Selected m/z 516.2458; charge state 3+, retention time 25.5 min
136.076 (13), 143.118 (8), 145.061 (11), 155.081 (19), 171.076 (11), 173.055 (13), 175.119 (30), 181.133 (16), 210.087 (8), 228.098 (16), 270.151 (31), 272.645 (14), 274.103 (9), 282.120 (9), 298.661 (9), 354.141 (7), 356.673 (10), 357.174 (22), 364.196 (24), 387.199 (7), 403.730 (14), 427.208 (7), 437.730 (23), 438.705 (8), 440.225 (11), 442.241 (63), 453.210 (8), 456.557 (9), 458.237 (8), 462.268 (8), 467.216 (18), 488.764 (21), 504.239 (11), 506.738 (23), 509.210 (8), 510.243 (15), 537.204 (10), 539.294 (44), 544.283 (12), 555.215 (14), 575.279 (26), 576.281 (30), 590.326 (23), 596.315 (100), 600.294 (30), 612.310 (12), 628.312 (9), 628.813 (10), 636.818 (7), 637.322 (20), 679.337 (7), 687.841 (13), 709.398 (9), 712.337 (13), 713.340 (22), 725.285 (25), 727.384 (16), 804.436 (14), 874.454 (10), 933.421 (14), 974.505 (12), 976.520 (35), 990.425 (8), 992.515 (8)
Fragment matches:
- 175.12: y1+
- 442.24: y4+
- 539.29: y5+
- 270.15: y5++
- 596.32: y6+
- 298.66: y6++
- 709.40: y7+
- 992.52: y10+
- 637.32: y13++
- 687.84: y14++
- 173.06: b2+
- 274.10: b3+
- 555.22: b6+
- 725.29: b8+
- 628.31: y13-H2O++
- 537.20: b6-H2O+
- 354.14: b8-H2O++
- 990.43: b11-H2O+
- 145.06: a2+
- 510.24: p-H2O+++
- 155.08: int(GP)
- 171.08: int(P[Oxidation]G)
- 282.12: int(SGH)
- 628.81: y13-H2O++ 13C
Assignment: DGTSGHP[Oxidation]GP[Oxidation]IGPP[Oxidation]GPR (leaning)
Measured neutral mass: 1545.716 Da

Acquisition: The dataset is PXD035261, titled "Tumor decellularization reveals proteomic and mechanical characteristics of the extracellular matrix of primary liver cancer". Sample: Homo sapiens. Digested with trypsin. Setup: Orbitrap Fusion Lumos, HCD.